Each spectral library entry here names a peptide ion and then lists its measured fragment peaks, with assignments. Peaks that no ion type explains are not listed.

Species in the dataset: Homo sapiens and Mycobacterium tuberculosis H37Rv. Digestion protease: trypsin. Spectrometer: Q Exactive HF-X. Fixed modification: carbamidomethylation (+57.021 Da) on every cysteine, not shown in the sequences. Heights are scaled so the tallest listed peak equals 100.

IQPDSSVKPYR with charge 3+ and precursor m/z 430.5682
[101.072, 14] <immonium Q>
[175.119, 26] <y1>
[185.093, 17] <internal PD-CO>
[213.088, 34] <internal PD>
[225.124, 27] <b2-NH3>
[242.150, 30] <b2>
[300.120, 12] <internal PDS>
[387.151, 8] <internal PDSS>
[418.735, 49] <y7 2+>
[435.236, 64] <y3>
[476.249, 28] <y8 2+>
[515.771, 14] <y9-H2O 2+>
[524.776, 100] <y9 2+>
[563.331, 42] <y4>
[579.799, 15] <y10-H2O 2+>
[580.295, 25] <y10-NH3 2+>
[662.399, 20] <y5>
[749.432, 21] <y6>
[836.464, 51] <y7>
[951.491, 48] <y8>
Confidence: high, 99%